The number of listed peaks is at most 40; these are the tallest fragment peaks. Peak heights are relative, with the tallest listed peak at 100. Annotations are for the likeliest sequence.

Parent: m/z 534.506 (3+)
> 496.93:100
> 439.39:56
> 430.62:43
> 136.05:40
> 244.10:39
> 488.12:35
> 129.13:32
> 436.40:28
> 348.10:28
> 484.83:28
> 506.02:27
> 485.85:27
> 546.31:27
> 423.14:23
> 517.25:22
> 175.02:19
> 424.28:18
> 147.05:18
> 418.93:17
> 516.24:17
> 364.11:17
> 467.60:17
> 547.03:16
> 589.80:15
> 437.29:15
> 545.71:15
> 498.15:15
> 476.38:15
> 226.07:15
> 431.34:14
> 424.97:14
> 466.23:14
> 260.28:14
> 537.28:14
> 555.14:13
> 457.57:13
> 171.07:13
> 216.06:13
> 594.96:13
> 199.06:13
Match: unknown
Neutral mass: 1600.496 Da

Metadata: The sample analysed here came from Mus musculus. Instrument = Orbitrap Fusion Lumos. Fragment masses are of low resolution, good to about 0.5 m/z.